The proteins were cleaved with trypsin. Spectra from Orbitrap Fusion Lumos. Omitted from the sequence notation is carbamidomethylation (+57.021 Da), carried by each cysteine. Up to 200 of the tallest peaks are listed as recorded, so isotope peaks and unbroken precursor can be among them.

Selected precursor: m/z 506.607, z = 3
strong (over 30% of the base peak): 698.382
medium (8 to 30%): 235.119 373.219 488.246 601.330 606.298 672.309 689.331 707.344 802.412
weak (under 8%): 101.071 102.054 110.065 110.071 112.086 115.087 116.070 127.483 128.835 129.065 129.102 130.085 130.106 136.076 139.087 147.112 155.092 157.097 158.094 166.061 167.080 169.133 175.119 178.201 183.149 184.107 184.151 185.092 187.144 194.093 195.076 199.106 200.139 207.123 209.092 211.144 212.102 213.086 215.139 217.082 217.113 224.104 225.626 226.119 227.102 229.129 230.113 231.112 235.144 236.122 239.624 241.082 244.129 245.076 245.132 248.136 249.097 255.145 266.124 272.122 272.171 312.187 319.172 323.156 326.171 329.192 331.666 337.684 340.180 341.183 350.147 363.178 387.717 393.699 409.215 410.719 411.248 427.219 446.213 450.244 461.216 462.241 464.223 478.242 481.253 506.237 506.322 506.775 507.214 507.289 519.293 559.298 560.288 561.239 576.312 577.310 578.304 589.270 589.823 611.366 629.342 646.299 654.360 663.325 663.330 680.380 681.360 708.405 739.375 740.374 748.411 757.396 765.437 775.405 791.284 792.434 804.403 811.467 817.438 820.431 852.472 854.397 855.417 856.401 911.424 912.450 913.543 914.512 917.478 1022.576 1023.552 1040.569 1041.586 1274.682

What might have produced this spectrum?
KDPHQTLPLDTPR
Chance of being right: 99%
Alternatives: none close

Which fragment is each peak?
698.382,y6
689.331,b6-H2O
707.344,b6
488.246,y4
373.219,y3
601.330,y5
606.298,b5
235.119,internal-PH
802.412,b7-H2O
478.242,b4
577.310,internal-PHQTL
792.434,a7
820.431,b7
183.149,internal-LP-CO
811.467,y7
363.178,internal-PHQ
175.119,y1
244.129,b2
589.270,b5-NH3
464.223,internal-PHQT
410.719,b7++
255.145,y2-NH3
272.171,y2
326.171,internal-PLD
1040.569,y9
101.071,Q immonium
681.360,y6-NH3
227.102,b2-NH3
211.144,internal-LP
110.071,H immonium
226.119,b2-H2O
578.304,a5
1274.682,y11
212.102,internal-QT-H2O
341.183,b3
917.478,b8
427.219,internal-PLDT
187.144,internal-TL-CO
350.147,internal-DPH
461.216,b4-NH3
266.124,internal-HQ
213.086,internal-DP
207.123,internal-PH-CO
230.113,internal-QT
239.624,b4++
450.244,b8-H2O++
236.122,internal-PH iso1
217.082,internal-DT
245.132,b2 iso1
158.094,y1-NH3
1023.552,y9-NH3
185.092,internal-DP-CO
231.112,b4-NH3++
215.139,internal-TL
184.151,internal-LP-CO iso1
199.106,internal-TP
112.086,R-NH3 immonium

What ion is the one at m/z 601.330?
m/z 601.330 represents y5, namely the last 5 residues (LDTPR), charge 1+.